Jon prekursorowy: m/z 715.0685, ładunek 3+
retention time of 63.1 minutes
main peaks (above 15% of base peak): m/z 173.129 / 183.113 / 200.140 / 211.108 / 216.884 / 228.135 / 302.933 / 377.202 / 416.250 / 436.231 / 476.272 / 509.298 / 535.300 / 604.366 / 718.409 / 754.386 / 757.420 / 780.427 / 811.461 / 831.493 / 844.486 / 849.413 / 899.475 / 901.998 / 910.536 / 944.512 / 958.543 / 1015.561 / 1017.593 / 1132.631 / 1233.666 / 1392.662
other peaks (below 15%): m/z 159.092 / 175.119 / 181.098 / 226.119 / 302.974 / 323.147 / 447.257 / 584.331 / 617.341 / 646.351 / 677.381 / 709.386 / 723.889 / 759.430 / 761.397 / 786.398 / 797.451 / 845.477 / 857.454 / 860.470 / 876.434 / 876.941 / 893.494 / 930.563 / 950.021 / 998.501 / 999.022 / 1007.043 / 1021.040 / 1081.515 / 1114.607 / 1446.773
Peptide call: INLDKLNVTDSVINKVTEK
Probability: 99%
Modifications: none | Elemental formula: C93H163N25O32 | Backbone bonds with an ion: 16 of 18 | Order taken from the database: T17-K19
Fragment assignments: {"200.140": "a2", "211.108": "b2-NH3", "228.135": "b2", "377.202": "y3", "416.250": "y7++", "447.257": "b8-NH3++", "476.272": "y4", "509.298": "y9++", "604.366": "y5", "617.341": "y11++", "709.386": "prec-NH3+++", "718.409": "y6", "723.889": "y13++", "780.427": "y14++", "811.461": "b7", "831.493": "y7", "844.486": "y15++", "901.998": "y16++", "910.536": "b8", "930.563": "y8", "950.021": "y17-NH3++", "958.543": "y17++", "1007.043": "y18-NH3++", "1015.561": "y18++", "1017.593": "y9", "1114.607": "y10-H2O", "1132.631": "y10", "1233.666": "y11", "1446.773": "y13"}

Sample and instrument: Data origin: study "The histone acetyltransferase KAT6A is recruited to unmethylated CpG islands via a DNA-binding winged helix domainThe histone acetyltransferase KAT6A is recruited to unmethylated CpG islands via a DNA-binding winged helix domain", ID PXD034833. The sample derives from Homo sapiens. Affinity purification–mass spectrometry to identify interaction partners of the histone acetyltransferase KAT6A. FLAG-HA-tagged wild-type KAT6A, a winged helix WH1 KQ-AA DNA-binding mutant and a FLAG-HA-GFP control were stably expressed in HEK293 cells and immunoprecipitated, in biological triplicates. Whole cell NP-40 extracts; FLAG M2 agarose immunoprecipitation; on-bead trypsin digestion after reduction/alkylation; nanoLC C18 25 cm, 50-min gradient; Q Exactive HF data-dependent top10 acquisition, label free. Conditions of this sample: strain: HEK293; material: cells; extract: FLAG immunoprecipitation. Proteolytic enzyme: trypsin. Data were collected with HCD fragmentation on Q Exactive HF.